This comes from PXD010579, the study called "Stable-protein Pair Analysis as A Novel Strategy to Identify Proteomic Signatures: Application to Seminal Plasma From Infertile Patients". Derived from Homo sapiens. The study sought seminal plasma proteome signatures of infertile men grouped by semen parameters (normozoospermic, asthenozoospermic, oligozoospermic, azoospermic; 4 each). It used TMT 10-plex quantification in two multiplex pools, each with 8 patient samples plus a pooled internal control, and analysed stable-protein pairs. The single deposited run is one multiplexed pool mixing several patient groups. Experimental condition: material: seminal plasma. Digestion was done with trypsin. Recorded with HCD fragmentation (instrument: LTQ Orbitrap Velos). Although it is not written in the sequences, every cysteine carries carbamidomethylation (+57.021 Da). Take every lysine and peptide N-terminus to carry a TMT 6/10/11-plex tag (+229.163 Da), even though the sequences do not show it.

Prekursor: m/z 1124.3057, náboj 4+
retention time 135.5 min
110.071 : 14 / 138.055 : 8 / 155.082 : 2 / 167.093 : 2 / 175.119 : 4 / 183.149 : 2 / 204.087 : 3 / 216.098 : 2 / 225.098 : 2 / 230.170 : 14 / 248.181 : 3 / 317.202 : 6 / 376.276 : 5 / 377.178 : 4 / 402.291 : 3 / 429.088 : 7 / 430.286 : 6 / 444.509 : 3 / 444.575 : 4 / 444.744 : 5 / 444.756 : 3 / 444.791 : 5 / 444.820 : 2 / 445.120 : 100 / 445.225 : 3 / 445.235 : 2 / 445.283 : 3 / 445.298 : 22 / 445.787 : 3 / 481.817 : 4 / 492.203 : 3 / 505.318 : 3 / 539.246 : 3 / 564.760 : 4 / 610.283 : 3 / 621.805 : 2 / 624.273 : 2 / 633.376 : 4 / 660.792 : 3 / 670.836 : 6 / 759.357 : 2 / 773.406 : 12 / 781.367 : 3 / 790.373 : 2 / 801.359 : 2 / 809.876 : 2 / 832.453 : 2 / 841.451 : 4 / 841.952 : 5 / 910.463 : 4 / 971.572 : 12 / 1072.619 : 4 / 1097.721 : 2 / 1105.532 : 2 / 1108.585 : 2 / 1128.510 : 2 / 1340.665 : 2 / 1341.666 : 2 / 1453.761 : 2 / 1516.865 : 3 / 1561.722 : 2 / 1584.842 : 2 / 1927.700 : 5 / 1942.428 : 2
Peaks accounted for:
110.071: Imm-H
230.170: cleaved tag
317.202: b1
376.276: y1
402.291: a2
430.286: b2
505.318: y2
539.246: int(PPSQE)
610.283: int(PPSQEA)
633.376: y3
773.406: b5
781.367: b12(2+)
801.359: b13-NH3(2+)
809.876: b13(2+)
832.453: y13-H2O(2+)
841.451: y13(2+)
841.952: y13(2+) iso1
910.463: b6
971.572: y6
1072.619: y7
1128.510: b19-H2O(2+)
1561.722: b12
1584.842: y12
Peptide: SLPMDHPDSSQHGPPFEGQSQVQPPPSQEATPLQQEK (confidence 0.90)
PTMs: only the fixed ones
Cleavages seen: 13 of 36
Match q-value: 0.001
Organism: Homo sapiens
Order not fixed by the main ion series: P3-D5, P7-H12, P14-P24, P26-A30, P32-Q34